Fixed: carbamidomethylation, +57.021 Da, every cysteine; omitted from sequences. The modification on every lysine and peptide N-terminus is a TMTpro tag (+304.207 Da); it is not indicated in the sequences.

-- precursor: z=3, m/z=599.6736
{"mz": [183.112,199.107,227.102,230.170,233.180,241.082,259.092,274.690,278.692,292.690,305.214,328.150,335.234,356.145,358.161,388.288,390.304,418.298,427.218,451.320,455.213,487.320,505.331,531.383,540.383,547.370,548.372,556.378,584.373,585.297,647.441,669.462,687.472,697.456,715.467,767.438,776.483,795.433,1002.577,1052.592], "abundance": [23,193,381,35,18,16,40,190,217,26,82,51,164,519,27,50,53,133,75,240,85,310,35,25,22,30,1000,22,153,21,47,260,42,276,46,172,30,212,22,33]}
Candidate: LS[Phospho]PIPEEVPK
Chance of being right: 0.99
Chemical formula: C67[13C]14H136N13[15N]4O25P
Theoretical neutral mass: 1795.9982 Da
Explained intensity: 79%
Bonds covered: 7 of 9
Taxon: Homo sapiens
Neutral mass: 1795.999 Da
Order not fixed by the main ion series: P3-I4, P5-E6
Fragment ions: 451.320 is y1 +K | 548.372 is y2 +P | 274.690 is y2^2 | 647.441 is y3 +V | 776.483 is y4 +E | 1002.577 is y6 +PE | 418.298 is b1 +L | 585.297 is b2 +S[Phospho] | 795.433 is b4 +PI | 487.320 is b2-H3PO4 | 584.373 is b3-H3PO4 | 697.456 is b4-H3PO4 | 1052.592 is b7-H3PO4 | 390.304 is a1 | 767.438 is a4 | 199.107 is int. PE-CO | 227.102 is int. PE | 241.082 is int. EE-H2O | 259.092 is int. EE | 356.145 is int. PEE | 358.161 is int. EEV | 455.213 is int. PEEV | 305.214 is intact tag

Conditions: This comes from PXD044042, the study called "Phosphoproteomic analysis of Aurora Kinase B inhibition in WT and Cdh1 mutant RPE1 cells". Source organism: Homo sapiens. Conditions of this sample: strain: RPE1; material: cells; tmt mix: wild type and Cdh1 mutant, barasertib and untreated. Protease: trypsin. Acquisition: HCD on Orbitrap Eclipse.